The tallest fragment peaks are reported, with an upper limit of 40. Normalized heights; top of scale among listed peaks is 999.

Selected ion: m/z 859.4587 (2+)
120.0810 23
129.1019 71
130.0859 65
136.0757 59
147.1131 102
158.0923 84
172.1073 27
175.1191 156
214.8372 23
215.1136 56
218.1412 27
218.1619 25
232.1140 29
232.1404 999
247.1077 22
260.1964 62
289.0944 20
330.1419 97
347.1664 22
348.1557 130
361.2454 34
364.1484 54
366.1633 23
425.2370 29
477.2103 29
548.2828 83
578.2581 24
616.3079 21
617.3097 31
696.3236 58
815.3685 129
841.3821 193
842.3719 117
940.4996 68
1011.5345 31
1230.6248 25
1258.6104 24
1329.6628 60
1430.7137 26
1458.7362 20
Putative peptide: AC(+57.02)GVSRPVIAC(+57.02)SVTIK
Confidence in the match: high
Mods: carbamidomethylation on C2 and carbamidomethylation on C11 | Molecular formula: C72H128N22O22S2 | Precursor error: +0.8 ppm | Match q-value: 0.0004 | From protein: NHP2-like protein 1 (Snu13, Q9D0T1) | Location: 92-107 | Organism: Mus musculus | Order taken from the database: A1-G3, V4-I9, C11-S12
Marked peaks: 129.1019: y1-18, 130.0859: y1-17, 147.1131: y1, 260.1964: y2, 289.0944: b3, 361.2454: y3, 940.4996: b9, 1011.5345: b10, 1258.6104: b12, 1458.7362: b14

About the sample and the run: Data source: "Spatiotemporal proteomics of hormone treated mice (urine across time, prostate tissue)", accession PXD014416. Source organism: Mus musculus. Digestion of the proteins employed trypsin. Instrument used: Q Exactive. Fragmentation used: HCD.